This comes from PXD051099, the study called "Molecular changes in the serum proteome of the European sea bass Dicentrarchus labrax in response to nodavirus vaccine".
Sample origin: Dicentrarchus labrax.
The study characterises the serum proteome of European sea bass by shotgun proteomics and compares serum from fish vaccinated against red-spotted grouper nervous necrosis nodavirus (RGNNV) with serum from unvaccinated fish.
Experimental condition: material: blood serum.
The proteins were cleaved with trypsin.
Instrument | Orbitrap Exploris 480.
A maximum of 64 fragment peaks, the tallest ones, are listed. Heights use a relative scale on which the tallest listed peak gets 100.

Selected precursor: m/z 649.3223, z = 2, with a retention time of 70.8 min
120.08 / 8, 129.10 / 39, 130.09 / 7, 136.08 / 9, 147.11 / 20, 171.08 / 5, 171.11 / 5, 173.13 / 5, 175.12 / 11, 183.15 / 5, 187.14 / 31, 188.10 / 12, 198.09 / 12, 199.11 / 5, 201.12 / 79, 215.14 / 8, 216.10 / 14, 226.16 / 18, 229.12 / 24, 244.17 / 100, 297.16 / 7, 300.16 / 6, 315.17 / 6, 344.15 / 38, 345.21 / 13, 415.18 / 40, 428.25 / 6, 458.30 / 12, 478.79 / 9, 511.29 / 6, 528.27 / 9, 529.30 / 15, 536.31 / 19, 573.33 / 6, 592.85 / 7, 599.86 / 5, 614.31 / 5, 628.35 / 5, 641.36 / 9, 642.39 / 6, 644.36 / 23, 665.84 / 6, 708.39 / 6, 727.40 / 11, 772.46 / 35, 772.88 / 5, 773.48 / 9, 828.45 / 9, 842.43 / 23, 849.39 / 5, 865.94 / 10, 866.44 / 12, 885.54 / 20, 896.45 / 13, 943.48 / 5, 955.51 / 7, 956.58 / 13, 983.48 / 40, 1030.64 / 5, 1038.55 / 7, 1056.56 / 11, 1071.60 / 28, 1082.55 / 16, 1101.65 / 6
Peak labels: 175.12 -> y1 +R, 708.39 -> y5, 896.45 -> y7 +GM, 983.48 -> y8 +S, 1082.55 -> y9 +V, 216.10 -> b2 +NT, 315.17 -> b3 +V, 198.09 -> b2-H2O, 297.16 -> b3-H2O, 188.10 -> a2, 120.08 -> imm F
Top candidate: NTVSGMC[Carbamidomethyl]LIFR
Assignment confidence: confident
Calculated mass: 1296.6319 Da | Cleavages seen: 5 of 10 | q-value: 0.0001 | Taxon: Dicentrarchus labrax | Neutral mass: 1296.630 Da | Order not shown by the fragments: N1-T2, G5-M6, C7-F10